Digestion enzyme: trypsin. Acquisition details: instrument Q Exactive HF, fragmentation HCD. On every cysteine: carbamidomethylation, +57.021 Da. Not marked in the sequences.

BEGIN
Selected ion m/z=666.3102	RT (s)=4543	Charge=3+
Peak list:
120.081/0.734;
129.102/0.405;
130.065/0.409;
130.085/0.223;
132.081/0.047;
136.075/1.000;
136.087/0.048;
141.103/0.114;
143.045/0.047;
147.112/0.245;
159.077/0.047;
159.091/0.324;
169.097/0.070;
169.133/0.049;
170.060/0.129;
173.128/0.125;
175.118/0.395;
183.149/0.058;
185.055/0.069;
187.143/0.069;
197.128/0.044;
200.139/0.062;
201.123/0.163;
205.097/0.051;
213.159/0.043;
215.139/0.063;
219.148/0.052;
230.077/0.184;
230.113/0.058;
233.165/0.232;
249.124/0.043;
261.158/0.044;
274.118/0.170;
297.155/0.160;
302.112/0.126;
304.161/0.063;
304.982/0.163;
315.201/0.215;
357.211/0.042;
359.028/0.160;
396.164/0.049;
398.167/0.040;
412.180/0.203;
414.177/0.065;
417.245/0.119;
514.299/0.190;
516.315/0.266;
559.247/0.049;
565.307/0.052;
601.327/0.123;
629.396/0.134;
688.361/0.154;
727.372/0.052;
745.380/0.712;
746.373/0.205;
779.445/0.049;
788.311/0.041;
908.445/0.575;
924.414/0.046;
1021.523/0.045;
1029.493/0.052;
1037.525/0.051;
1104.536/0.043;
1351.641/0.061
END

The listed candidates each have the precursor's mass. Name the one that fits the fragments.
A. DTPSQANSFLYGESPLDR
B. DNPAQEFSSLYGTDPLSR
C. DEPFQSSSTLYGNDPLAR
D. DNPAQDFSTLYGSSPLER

Answer: D (DNPAQDFSTLYGSSPLER).

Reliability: 99%
What each peak is:
- y1, 175.118
- y2, 304.161
- y3, 417.245
- y4, 514.299
- y5, 601.327
- y6, 688.361
- y7, 745.380
- y8, 908.445
- y9, 1021.523
- b2, 230.077
- b4, 398.167
- b7, 788.311
- y7-H2O, 727.372
- internal PA-CO, 141.103
- internal PA, 169.097
- internal TL-CO, 187.143
- internal TL-H2O, 197.128
- internal TL, 215.139
- internal PAQ, 297.155
- internal PAQD, 412.180
- internal PAQDF, 559.247
- imm F, 120.081
- imm Y, 136.075